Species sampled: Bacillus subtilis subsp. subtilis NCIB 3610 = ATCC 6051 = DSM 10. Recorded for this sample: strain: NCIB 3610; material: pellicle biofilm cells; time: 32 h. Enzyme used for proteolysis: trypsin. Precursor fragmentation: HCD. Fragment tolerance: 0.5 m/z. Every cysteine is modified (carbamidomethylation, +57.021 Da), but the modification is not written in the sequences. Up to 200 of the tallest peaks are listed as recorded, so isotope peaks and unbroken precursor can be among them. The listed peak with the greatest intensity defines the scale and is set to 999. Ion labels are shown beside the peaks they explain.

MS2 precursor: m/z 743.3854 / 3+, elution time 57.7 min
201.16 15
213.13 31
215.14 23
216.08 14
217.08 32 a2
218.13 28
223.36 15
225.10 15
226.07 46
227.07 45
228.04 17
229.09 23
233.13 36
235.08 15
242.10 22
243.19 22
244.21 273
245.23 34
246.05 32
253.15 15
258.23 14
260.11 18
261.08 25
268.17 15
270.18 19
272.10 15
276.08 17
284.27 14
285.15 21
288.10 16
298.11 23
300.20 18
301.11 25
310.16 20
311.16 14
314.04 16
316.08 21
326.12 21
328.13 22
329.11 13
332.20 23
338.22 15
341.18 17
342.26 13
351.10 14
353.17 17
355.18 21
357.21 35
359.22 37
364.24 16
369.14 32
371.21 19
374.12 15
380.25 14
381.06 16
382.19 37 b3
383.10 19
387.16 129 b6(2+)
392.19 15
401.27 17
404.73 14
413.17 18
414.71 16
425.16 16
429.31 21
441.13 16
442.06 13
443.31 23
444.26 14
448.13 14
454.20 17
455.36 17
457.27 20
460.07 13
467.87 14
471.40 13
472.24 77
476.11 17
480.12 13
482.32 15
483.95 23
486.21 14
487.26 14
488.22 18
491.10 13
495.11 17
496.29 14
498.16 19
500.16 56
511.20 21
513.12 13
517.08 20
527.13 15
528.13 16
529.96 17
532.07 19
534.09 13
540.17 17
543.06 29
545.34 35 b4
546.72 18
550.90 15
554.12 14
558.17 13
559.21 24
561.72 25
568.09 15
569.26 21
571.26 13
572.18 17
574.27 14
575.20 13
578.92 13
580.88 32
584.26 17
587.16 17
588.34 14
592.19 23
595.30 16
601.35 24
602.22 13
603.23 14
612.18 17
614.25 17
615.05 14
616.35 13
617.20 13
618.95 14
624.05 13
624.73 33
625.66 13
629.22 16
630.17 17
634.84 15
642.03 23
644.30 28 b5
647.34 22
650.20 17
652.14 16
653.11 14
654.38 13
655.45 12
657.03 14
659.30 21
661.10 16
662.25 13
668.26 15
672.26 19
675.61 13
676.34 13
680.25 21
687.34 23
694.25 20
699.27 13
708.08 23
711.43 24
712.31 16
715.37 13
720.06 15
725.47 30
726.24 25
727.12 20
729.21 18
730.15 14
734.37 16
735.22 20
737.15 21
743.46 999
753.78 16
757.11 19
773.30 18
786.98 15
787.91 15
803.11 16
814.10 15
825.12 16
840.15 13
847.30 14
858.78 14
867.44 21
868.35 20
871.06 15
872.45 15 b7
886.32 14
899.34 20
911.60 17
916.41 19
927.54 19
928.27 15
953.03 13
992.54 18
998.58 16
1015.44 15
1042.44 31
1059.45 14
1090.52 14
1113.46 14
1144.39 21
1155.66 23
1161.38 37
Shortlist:
1. PFHYVEVNKDEDLFHLLI (prob. 0.99)
Modifications: none
Formula: C106H154N24O29
Calculated monoisotopic mass: 2227.1314 Da
Precursor error: +1.4 ppm
Share of listed intensity explained: 5%
Bond coverage: 5 of 17